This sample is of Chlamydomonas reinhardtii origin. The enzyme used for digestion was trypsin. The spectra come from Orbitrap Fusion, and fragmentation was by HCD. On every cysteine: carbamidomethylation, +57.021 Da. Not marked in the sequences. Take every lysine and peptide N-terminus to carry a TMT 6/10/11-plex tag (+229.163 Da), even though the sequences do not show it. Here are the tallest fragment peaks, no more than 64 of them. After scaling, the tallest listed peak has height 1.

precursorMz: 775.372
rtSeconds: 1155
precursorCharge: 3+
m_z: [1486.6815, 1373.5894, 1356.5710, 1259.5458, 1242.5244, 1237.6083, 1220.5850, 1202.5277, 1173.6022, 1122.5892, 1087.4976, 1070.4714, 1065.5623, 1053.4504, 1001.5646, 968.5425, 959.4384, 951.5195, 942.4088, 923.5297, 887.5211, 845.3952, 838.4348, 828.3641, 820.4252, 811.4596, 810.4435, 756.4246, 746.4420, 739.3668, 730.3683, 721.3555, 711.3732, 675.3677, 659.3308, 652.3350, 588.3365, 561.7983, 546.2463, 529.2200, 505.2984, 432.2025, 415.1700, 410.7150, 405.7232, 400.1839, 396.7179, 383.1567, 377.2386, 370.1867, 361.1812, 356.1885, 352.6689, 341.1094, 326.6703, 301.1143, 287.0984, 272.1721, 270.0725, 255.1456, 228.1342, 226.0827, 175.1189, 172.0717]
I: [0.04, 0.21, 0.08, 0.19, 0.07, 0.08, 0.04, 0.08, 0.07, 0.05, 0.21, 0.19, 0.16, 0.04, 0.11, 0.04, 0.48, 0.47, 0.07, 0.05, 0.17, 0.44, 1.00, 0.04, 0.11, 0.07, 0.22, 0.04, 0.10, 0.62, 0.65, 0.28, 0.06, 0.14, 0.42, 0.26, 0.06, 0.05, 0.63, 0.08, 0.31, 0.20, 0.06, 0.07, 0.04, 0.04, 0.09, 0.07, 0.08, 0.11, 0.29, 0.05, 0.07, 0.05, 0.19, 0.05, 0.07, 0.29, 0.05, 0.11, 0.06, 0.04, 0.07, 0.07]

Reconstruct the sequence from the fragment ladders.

Precursor m/z = 775.372, charge = 3+, neutral mass = 2323.094 Da.

y ions read from the C-terminal end; the starting point is water plus a proton (19.018):
y1 175.1189: +156.1011 = R
y2 272.1721: +97.0532 = P
y3 432.2025: +160.0304 = C(+57.02)
y4 546.2463: +114.0438 = N
y5 659.3308: +113.0845 = L/I
y6 730.3683: +71.0375 = A
y7 845.3952: +115.0269 = D
y8 959.4384: +114.0432 = N
y9 1087.4976: +128.0592 = Q
y10 1202.5277: +115.0301 = D
y11 1259.5458: +57.0181 = G
y12 1373.5894: +114.0436 = N
y13 1486.6815: +113.0921 = L/I
From the final y ion to the full peptide (MH+): 837.42 = a gap (residues unknown)

b series, N-terminal end first, starting from the mass of a proton (1.007):
b1 377.2386: +376.2313 = F with the terminal +229.16
b2 505.2984: +128.0598 = Q
b3 652.3350: +147.0366 = M(+15.99)
b4 739.3668: +87.0318 = S
b5 838.4348: +99.0680 = V
b6 951.5195: +113.0847 = L/I
b7 1065.5623: +114.0428 = N
b8 1122.5892: +57.0269 = G
b9 1237.6083: +115.0191 = D

Sequence matched: FQM(+15.99)SVINGDQNDAINCPR (theoretical mass 2323.089 Da). The steps do not tell L from I, so the letters chosen there are not shown by the ladders.

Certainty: firm, 99%
Peak identities:
172.07 → int(NG)
175.12 → y1
228.13 → int(IN)
255.15 → y2-NH3
272.17 → y2
287.10 → int(NGD)
301.11 → int(GDQ)
377.24 → b1
400.18 → int(INGD)
432.20 → y3
505.30 → b2
529.22 → y4-NH3
546.25 → y4
588.34 → b3-CH4SO
652.34 → b3
659.33 → y5
675.37 → b4-CH4SO
711.37 → a4
721.36 → b4-H2O
730.37 → y6
739.37 → b4
810.44 → a5
820.43 → b5-H2O
828.36 → y7-NH3
838.43 → b5
845.40 → y7
887.52 → b6-CH4SO
923.53 → a6
942.41 → y8-NH3
951.52 → b6
959.44 → y8
1001.56 → b7-CH4SO
1065.56 → b7
1070.47 → y9-NH3
1087.50 → y9
1122.59 → b8
1202.53 → y10
1220.59 → b9-NH3
1237.61 → b9
1242.52 → y11-NH3
1259.55 → y11
1356.57 → y12-NH3
1373.59 → y12
1486.68 → y13